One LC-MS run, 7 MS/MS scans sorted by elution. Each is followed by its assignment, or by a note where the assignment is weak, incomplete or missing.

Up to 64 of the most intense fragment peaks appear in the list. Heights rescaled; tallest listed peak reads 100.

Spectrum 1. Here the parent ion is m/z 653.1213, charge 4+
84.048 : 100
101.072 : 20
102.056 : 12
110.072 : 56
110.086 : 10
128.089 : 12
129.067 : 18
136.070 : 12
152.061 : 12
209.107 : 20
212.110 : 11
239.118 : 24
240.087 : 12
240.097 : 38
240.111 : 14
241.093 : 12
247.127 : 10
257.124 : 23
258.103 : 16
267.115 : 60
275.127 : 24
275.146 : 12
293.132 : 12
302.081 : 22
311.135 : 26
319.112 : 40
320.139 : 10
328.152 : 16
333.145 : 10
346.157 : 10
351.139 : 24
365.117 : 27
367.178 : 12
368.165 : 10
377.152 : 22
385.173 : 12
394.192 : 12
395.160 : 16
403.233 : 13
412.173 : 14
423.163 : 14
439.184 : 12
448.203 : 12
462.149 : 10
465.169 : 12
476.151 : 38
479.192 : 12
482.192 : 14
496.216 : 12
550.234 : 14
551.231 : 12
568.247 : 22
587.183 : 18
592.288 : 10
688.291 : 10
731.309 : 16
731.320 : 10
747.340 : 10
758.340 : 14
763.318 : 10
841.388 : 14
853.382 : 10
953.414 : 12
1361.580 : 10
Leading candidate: unknown
Measured neutral mass: 2608.456 Da

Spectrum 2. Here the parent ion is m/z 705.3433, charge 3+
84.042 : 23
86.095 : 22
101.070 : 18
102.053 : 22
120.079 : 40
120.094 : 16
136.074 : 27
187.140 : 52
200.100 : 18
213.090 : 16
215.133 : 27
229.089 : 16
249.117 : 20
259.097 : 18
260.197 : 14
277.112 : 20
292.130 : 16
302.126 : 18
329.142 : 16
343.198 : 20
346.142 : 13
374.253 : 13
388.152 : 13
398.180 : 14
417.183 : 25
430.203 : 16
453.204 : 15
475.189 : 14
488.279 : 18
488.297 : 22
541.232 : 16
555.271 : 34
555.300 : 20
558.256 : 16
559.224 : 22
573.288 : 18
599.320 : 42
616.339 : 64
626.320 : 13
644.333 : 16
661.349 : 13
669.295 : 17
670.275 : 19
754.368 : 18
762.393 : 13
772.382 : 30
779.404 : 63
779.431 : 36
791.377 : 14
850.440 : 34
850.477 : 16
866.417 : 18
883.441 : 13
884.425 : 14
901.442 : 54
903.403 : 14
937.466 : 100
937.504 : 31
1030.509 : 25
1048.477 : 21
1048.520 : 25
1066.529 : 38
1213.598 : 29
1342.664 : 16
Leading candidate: TLQTEAQEFESAYQNNLK, 99%
Monoisotopic mass: 2112.9964 Da
Matched intensity: 52%
Measured neutral mass: 2113.008 Da
Interpreted peaks: 86.10 -> Imm-L/I | 101.07 -> Imm-Q | 102.05 -> Imm-E | 120.08 -> Imm-F | 136.07 -> Imm-Y | 260.20 -> y2+ | 292.13 -> internal YQ | 343.20 -> b3+ | 488.28 -> y4+ | 555.27 -> b5-H2O+ | 573.29 -> b5+ | 599.32 -> y5-NH3+ | 616.34 -> y5+ | 626.32 -> b6-H2O+ | 644.33 -> b6+ | 754.37 -> b7-H2O+ | 772.38 -> b7+ | 779.40 -> y6+ | 850.44 -> y7+ | 901.44 -> b8+ | 937.47 -> y8+ | 1048.48 -> b9+ | 1048.52 -> y9-H2O+ | 1066.53 -> y9+ | 1213.60 -> y10+

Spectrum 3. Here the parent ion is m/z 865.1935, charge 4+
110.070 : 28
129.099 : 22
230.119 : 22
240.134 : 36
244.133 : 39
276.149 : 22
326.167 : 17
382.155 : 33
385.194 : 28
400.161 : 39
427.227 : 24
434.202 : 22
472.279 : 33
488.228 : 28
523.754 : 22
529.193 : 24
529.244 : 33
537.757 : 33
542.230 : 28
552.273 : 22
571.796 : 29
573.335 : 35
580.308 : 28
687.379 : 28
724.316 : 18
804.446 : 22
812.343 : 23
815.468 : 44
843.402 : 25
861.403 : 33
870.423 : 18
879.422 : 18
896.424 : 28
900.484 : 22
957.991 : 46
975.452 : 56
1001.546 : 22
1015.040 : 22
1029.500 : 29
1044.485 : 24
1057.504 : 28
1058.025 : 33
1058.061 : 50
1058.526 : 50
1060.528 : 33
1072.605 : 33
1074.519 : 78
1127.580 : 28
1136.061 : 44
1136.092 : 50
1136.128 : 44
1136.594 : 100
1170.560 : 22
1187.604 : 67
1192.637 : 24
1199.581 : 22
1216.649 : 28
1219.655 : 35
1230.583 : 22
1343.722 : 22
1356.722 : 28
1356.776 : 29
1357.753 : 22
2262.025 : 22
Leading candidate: DFHEKGFNVIGVSIDSEQVHFAWKNTPVEK, 90%
Monoisotopic mass: 3456.7103 Da
Matched intensity: 51%
Protein match: Alkyl hydroperoxide reductase C (ahpC, P56876)
Measured neutral mass: 3456.745 Da
Interpreted peaks: 110.07 -> Imm-H | 244.13 -> internal GVS | 382.16 -> b3-H2O+ | 400.16 -> b3+ | 472.28 -> y4+ | 488.23 -> b8++ | 529.24 -> b9-NH3++ | 537.76 -> b9++ | 573.34 -> y5+ | 687.38 -> y6+ | 815.47 -> y7+ | 843.40 -> b7-H2O+ | 861.40 -> b7+ | 900.48 -> y15++ | 957.99 -> y16++ | 975.45 -> b8+ | 1001.55 -> y8+ | 1057.50 -> b9-NH3+ | 1058.03 -> y18++ | 1058.53 -> y18++ isotope | 1072.61 -> y9+ | 1074.52 -> b9+ | 1127.58 -> y20-NH3++ | 1136.06 -> y20++ | 1170.56 -> b10-NH3+ | 1187.60 -> b10+ | 1192.64 -> y21++ | 1219.66 -> y10+ | 1356.72 -> y11+

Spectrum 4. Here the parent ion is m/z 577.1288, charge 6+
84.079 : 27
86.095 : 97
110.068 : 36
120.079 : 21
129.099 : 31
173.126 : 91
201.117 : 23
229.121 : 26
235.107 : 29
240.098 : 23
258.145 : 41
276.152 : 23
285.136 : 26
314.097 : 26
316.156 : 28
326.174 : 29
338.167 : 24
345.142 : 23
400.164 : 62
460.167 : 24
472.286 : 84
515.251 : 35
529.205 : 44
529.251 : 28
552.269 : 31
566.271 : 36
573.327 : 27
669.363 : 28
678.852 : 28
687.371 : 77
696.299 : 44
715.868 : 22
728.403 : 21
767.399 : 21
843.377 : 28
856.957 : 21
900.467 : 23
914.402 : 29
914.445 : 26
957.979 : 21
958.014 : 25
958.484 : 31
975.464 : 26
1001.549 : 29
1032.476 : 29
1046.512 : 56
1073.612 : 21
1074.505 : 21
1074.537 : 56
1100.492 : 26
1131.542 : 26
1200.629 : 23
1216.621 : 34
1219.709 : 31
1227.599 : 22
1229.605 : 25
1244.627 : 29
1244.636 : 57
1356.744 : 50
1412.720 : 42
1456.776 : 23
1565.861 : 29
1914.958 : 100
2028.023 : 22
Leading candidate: DFHEKGFNVIGVSIDSEQVHFAWKNTPVEK, 90%
Monoisotopic mass: 3456.7103 Da
Matched intensity: 62%
Protein match: Alkyl hydroperoxide reductase C (ahpC, P56876)
Measured neutral mass: 3456.729 Da
Interpreted peaks: 86.10 -> Imm-L/I | 110.07 -> Imm-H | 120.08 -> Imm-F | 229.12 -> internal ID | 235.11 -> a2+ | 258.15 -> y2-H2O+ | 276.15 -> y2+ | 285.14 -> internal FH | 326.17 -> internal PVE | 345.14 -> internal SEQ | 400.16 -> b3+ | 460.17 -> internal DSEQ | 472.29 -> y4+ | 529.21 -> b4+ | 529.25 -> b9-NH3++ | 573.33 -> y5+ | 669.36 -> y6-H2O+ | 678.85 -> y11++ | 687.37 -> y6+ | 696.30 -> b6-H2O+ | 715.87 -> b13++ | 728.40 -> y12++ | 843.38 -> b7-H2O+ | 856.96 -> y14++ | 900.47 -> y15++ | 957.98 -> y16++ | 958.48 -> y16++ isotope | 1001.55 -> y8+ | 1046.51 -> a9+ | 1074.51 -> b9+ | 1216.62 -> a11+ | 1227.60 -> b11-NH3+ | 1244.63 -> b11+ | 1412.72 -> b13-H2O+ | 1456.78 -> y26-NH3++ | 1565.86 -> y13-H2O+ | 1914.96 -> y16+ | 2028.02 -> y17+

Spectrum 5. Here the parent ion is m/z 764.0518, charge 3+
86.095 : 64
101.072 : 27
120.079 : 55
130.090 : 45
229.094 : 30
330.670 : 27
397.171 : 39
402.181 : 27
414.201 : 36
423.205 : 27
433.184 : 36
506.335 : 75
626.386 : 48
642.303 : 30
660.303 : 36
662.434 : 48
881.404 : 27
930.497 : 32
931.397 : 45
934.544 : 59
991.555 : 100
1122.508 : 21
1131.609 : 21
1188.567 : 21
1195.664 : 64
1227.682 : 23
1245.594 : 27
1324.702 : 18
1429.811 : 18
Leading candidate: QVDAVM(+15.99)SNSFGFGGTNGVVIFK, 90%
Monoisotopic mass: 2289.1100 Da
Matched intensity: 62%
Measured neutral mass: 2289.134 Da
Interpreted peaks: 86.10 -> Imm-L/I | 101.07 -> a1+ | 120.08 -> Imm-F | 397.17 -> b4-NH3+ | 414.20 -> b4+ | 506.34 -> y4+ | 642.30 -> b6-H2O+ | 660.30 -> b6+ | 662.43 -> y6+ | 931.40 -> b9-NH3+ | 934.54 -> y9+ | 991.56 -> y10+ | 1195.66 -> y12+ | 1324.70 -> y13-H2O+

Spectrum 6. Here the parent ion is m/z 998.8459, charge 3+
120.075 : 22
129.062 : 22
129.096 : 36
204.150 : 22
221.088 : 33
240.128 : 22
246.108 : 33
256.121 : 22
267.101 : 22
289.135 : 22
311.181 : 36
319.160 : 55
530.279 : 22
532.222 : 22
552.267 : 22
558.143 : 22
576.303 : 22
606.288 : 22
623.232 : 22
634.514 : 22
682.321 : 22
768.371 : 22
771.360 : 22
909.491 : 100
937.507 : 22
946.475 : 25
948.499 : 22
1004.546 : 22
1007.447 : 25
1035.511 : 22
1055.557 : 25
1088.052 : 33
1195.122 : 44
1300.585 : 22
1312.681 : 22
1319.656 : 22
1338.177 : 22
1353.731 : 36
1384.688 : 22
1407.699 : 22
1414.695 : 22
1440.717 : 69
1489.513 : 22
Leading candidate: YGVSAQTIGSVVSSAFSGTSQASVFKEDGK, 60%
Measured neutral mass: 2993.516 Da
Interpreted peaks: 246.11 -> internal SSA | 319.16 -> y3+ | 576.30 -> y5+ | 606.29 -> b6+ | 909.49 -> y8+ | 946.48 -> b10-H2O+ | 1088.05 -> y22++ | 1195.12 -> y24++ | 1319.66 -> b14-NH3+ | 1338.18 -> y27++ | 1407.70 -> b15+ | 1440.72 -> y14+

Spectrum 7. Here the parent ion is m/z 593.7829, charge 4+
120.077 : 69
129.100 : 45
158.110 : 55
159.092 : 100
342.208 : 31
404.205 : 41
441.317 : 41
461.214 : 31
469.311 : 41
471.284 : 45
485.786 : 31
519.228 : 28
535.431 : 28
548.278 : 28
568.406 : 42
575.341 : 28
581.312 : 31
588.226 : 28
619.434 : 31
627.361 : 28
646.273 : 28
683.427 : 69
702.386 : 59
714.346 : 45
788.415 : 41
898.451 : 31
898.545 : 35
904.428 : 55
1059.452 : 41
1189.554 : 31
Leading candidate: none found
Measured neutral mass: 2371.102 Da

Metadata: Recorded for this sample: organism: Helicobacter pylori. Proteins were subjected to digestion with trypsin.